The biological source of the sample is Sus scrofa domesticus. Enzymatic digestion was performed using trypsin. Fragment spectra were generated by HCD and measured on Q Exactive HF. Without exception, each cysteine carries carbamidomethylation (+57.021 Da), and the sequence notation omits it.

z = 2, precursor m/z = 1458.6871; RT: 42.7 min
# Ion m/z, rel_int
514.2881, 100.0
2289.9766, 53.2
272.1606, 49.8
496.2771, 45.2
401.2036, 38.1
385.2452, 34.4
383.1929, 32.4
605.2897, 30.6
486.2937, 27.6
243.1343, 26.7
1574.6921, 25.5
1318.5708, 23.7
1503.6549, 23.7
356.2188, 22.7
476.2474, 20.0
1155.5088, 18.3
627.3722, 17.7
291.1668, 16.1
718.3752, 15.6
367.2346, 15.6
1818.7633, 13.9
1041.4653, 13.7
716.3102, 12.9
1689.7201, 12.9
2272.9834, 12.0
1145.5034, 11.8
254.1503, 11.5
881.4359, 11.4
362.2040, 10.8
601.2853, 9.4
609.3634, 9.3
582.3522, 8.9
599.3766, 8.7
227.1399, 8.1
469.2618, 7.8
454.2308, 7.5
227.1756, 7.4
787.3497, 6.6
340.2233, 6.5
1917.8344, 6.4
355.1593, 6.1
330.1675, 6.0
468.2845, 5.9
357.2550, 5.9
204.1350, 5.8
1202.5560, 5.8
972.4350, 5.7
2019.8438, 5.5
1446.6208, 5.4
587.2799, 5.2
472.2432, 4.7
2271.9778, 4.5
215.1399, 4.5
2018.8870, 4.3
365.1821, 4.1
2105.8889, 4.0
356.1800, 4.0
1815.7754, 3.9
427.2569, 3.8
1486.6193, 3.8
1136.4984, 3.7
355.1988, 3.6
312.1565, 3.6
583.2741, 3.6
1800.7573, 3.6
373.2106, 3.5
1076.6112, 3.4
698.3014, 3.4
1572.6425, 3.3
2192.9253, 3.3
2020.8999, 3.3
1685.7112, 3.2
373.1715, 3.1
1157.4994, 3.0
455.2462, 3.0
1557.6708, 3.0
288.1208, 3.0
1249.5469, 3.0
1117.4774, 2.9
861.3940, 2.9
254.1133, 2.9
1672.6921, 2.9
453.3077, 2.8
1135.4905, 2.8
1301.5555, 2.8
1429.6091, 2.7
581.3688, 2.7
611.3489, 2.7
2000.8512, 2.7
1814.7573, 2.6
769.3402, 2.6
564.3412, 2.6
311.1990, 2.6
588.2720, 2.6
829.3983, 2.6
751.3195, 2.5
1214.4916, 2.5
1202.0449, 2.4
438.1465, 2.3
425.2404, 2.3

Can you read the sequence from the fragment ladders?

Precursor m/z = 1458.6871, charge = 2+, neutral mass = 2915.360 Da.

y series, read from the C-terminus, beginning at water plus a proton (19.018):
y2 204.1350: +185.1172 = possibly G + K
y3 291.1668: +87.0318 = S
y4 362.2040: +71.0372 = A
y5 476.2474: +114.0434 = N
y6 605.2897: +129.0423 = E
y7 718.3752: +113.0855 = L/I
y8 881.4359: +163.0607 = Y
y9 1041.4653: +160.0294 = C(+57.02)
y10 1155.5088: +114.0435 = N
y11 1318.5708: +163.0620 = Y
y13 1503.6549: +185.0841 = possibly A + N, or G + Q
y14 1574.6921: +71.0372 = A
y15 1689.7201: +115.0280 = D
y16 1818.7633: +129.0432 = E
y17 1917.8344: +99.0711 = V
y18 2018.8870: +101.0526 = T
Final y -> MH+: 897.48 = residues left unassigned

b series, N-terminal end first, starting from the mass of a proton (1.007):
b? 272.1606: +271.1533 = residues left unassigned
b? 385.2452: +113.0846 = L/I
b? 514.2881: +129.0429 = E
b? 627.3722: +113.0841 = L/I

Across the two ladders, b 627.3722 to the complement of y 2018.8870: 271.12 = possibly D + R

These steps get as far as {271.1533}LEL{271.12}TVEDA{185.0841}YNCYLENAS{185.1172}, leaving the gaps open. L = Leu or Ile.

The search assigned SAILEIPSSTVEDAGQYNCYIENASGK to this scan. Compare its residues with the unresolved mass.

271.1533: SAI, 271.153 by calculation
271.12: PSS, 271.117 by calculation
185.0841: GQ, 185.080 by calculation
185.1172: GK, 185.116 by calculation
The peptide's calculated mass is 2915.349 Da.

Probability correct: 0.99
Peak identities:
ion	m/z
y2	204.1350
int. LE-CO	215.1399
int. IL	227.1756
int. LE	243.1343
b3-H2O	254.1503
b3	272.1606
y3	291.1668
int. TVE-H2O	312.1565
int. TVE	330.1675
int. ILE	356.2188
y4	362.2040
b4-H2O	367.2346
int. PSST	373.1715
b4	385.2452
int. AILE	427.2569
int. YNC	438.1465
int. PSSTV	472.2432
y5	476.2474
a5	486.2937
b5-H2O	496.2771
b5	514.2881
y6-H2O	587.2799
a6	599.3766
int. PSSTVE	601.2853
y6	605.2897
b6-H2O	609.3634
b6	627.3722
y7	718.3752
y8	881.4359
y9	1041.4653
y21-H2O++	1136.4984
y21++	1145.5034
y10	1155.5088
y22++	1202.0449
y22++ 13C	1202.5560
y11-NH3	1301.5555
y11	1318.5708
y12-NH3	1429.6091
y13-NH3	1486.6193
y13	1503.6549
y14-NH3	1557.6708
y14	1574.6921
y15-NH3	1672.6921
y15	1689.7201
y16-H2O	1800.7573
y16	1818.7633
y17	1917.8344
y18-H2O	2000.8512
y18	2018.8870
y20	2192.9253
y21-H2O	2271.9778
y21-NH3	2272.9834